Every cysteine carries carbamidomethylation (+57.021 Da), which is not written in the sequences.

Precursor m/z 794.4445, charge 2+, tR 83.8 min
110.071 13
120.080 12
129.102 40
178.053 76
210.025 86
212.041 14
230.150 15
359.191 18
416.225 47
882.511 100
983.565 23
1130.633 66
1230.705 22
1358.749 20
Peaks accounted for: 882.511: y8, 983.565: y9, 1130.633: y10, 1358.749: y12, 230.150: b2, 359.191: b3, 120.080: imm. F
Best candidate: TKEVFTPLVGNQVR, probability 0.90
Chemical formula: C71H118N20O21; Calculated monoisotopic mass: 1586.8780 Da; Mass error: -2.3 ppm; Share of listed intensity explained: 46%; From protein: Cysteine--tRNA ligase (cysS, Q9I2U7); Location: 11-24; Measured neutral mass: 1586.874 Da

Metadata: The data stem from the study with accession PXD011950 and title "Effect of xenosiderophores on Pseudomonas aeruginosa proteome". The biological source of the sample is Pseudomonas aeruginosa PAO1. Recorded for this sample: strain: PAO1; material: cell lysate; medium: iron-starvation medium. The peptides come from proteins digested with trypsin. Acquired on Q Exactive.